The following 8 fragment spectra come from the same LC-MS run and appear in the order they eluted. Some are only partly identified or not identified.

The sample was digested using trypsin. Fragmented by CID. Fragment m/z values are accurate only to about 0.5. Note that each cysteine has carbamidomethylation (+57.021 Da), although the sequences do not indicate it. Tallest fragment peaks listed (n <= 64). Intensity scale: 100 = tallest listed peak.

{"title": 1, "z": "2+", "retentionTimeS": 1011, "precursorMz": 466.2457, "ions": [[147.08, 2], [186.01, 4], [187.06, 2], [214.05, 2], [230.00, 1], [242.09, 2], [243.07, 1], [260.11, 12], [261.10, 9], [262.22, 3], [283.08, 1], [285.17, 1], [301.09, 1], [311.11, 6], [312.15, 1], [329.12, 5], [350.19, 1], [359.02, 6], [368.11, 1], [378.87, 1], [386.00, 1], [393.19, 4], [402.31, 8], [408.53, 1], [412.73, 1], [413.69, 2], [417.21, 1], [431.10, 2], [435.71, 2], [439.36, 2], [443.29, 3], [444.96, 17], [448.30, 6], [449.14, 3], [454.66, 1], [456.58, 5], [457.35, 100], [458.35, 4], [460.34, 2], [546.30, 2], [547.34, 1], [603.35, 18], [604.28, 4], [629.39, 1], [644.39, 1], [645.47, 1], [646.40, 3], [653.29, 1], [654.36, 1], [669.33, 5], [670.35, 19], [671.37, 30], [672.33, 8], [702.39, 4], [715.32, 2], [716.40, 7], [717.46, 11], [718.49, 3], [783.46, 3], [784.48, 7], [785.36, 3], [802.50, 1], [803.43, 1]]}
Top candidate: GATVGDAVNK
Certainty: 98%
Could also be: none found
Theoretical neutral mass: 930.4771 Da
Annotated peaks:
546.30  y5
603.35  y6
702.39  y7
402.31  y8²⁺
329.12  b4
671.37  b8
311.11  b4-H2O
457.35  parent-H2O²⁺
604.28  y6 isotope
672.33  b8 isotope

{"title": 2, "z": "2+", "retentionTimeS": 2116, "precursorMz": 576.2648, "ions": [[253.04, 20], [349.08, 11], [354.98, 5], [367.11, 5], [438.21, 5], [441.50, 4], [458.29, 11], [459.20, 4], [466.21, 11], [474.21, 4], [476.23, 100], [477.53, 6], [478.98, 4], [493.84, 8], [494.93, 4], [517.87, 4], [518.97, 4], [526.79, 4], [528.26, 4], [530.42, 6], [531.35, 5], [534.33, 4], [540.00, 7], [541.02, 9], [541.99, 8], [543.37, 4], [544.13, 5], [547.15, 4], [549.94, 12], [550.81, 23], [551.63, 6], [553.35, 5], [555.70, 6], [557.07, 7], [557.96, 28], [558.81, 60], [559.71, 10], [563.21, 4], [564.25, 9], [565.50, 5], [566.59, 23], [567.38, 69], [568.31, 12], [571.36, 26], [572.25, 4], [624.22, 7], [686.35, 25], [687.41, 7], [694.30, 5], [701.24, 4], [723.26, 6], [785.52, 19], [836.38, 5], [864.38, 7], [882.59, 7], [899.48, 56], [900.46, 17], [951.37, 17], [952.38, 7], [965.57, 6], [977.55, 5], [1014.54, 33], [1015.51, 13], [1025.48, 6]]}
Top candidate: not identified

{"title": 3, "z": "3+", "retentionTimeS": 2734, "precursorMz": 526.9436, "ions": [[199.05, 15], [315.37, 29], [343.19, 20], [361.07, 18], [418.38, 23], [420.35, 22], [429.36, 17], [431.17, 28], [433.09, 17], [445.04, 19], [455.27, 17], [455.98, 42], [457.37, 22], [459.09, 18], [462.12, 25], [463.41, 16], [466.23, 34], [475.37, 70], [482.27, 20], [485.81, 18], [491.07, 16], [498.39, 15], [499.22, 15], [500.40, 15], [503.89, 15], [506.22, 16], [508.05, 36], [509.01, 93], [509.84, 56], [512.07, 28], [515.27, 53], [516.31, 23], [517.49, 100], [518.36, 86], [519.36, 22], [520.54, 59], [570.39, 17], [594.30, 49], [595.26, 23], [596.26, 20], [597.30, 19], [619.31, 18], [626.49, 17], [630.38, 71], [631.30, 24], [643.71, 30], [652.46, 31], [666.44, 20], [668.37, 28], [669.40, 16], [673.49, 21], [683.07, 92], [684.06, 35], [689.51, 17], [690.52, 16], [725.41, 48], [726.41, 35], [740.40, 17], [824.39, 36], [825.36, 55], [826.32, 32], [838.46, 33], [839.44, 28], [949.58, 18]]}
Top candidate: FKPVFDTNPAIDSK
Certainty: 60%
Could also be: another sequence or form (prob. 40%)
Annotated peaks:
462.12  y4
630.38  y6
652.46  y12²⁺
619.31  b5
418.38  b7²⁺
949.58  b8
475.37  b8²⁺
673.49  b12²⁺
455.27  b4-NH3
631.30  y6 isotope

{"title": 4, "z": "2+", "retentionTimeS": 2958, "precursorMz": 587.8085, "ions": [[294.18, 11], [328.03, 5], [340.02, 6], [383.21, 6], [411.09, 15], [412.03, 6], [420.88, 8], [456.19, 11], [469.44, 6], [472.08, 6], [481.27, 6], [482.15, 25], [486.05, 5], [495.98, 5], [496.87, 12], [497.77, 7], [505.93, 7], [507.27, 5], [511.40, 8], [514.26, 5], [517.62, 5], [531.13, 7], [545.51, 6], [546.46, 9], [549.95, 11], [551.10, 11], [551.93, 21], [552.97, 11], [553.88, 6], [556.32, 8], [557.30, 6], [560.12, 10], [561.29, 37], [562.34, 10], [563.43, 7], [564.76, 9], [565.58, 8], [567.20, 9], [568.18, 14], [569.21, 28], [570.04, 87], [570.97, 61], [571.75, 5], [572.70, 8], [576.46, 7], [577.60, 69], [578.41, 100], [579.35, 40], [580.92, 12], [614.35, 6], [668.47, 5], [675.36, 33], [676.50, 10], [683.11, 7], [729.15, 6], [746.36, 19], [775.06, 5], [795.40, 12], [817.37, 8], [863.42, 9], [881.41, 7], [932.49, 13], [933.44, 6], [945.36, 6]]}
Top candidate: ELDAANPGIFK
Certainty: 95%
Could also be: none found
Theoretical neutral mass: 1173.6030 Da
Annotated peaks:
294.18  y2
561.29  y5
675.36  y6
746.36  y7
817.37  y8
932.49  y9
614.35  b6
881.41  b9
411.09  b4-H2O
482.15  b5-H2O
863.42  b9-H2O
578.41  parent-H2O²⁺
562.34  y5 isotope
676.50  y6 isotope
933.44  y9 isotope

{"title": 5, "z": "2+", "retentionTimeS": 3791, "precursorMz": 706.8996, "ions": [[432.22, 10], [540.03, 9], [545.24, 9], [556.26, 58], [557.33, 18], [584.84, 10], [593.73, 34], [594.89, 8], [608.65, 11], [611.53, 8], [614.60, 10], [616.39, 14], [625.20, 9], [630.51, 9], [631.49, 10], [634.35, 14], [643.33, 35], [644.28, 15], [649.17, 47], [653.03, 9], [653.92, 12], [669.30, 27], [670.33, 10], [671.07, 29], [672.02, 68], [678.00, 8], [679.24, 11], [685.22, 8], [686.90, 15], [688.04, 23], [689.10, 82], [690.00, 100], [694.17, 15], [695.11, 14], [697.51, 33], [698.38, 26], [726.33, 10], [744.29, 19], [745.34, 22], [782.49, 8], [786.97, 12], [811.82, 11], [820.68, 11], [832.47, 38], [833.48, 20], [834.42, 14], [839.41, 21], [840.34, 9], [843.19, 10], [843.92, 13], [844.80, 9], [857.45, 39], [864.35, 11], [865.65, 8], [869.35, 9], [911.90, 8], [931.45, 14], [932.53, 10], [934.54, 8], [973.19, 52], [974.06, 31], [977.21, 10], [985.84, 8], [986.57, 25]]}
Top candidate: VMAEISLLPANVR
Certainty: 50%
Could also be: another sequence or form (prob. 50%)
Annotated peaks:
556.26  y5
669.30  y6
782.49  y7
869.35  y8
744.29  b7
857.45  b8
726.33  b7-H2O
839.41  b8-H2O
697.51  parent-H2O²⁺
557.33  y5 isotope
670.33  y6 isotope
840.34  b8-H2O isotope

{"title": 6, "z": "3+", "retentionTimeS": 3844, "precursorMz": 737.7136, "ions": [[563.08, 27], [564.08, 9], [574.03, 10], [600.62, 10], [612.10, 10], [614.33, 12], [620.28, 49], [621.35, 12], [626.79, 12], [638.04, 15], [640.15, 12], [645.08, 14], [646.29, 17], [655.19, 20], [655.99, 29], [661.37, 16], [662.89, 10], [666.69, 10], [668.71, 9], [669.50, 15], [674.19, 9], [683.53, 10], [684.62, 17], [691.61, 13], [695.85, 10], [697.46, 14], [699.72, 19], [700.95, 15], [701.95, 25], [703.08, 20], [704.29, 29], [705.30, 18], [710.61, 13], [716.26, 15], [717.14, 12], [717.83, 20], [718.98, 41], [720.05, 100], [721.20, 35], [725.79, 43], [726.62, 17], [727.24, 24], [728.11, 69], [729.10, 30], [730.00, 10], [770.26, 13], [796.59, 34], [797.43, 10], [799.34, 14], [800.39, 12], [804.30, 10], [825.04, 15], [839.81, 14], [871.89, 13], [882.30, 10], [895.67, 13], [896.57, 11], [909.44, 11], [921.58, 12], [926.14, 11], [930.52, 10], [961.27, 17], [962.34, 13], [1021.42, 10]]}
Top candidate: LDGDAAAGVELPQVAAIGGQSSGK
Certainty: 40%
Could also be: another sequence or form (prob. 60%)
Annotated peaks:
620.28  y7
804.30  y9
600.62  y13²⁺
614.33  b7
770.26  b9
796.59  b17²⁺
825.04  b18²⁺
961.27  b21²⁺
621.35  y7 isotope

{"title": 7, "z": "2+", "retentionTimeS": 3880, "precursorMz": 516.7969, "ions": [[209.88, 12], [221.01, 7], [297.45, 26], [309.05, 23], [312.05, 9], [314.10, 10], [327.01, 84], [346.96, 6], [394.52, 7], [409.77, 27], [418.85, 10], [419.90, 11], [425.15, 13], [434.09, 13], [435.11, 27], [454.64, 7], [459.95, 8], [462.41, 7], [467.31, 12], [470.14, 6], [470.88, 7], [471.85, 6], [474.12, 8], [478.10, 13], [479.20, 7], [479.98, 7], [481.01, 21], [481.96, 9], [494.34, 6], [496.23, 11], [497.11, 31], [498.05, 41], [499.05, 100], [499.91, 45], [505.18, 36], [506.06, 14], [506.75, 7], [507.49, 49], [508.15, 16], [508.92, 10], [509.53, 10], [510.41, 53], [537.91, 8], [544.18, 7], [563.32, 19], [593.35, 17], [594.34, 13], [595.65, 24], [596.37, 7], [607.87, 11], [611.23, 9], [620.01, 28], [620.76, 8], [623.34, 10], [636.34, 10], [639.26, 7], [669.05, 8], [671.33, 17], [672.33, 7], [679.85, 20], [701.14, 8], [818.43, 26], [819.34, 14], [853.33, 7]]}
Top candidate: LRGIDMSLK
Certainty: 25%
Could also be: another sequence or form (prob. 75%)
Annotated peaks:
478.10  y4
593.35  y5
327.01  b3
507.49  parent-H2O²⁺

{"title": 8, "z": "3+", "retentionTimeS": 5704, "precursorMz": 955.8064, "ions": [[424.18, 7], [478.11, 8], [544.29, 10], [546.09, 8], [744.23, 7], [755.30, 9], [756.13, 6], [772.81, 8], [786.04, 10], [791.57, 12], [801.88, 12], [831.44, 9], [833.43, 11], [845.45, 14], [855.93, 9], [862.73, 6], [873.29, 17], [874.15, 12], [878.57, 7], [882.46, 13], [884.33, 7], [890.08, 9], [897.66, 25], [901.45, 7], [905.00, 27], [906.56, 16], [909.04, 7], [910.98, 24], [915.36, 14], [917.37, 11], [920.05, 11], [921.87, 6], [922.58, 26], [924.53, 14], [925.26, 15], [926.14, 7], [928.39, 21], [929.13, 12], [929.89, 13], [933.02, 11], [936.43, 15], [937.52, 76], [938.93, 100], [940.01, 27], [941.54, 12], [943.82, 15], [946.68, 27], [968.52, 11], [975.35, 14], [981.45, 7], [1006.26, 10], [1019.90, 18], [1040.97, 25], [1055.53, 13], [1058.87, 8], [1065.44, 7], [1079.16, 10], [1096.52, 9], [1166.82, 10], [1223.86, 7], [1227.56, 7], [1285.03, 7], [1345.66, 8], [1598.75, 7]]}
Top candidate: no reliable match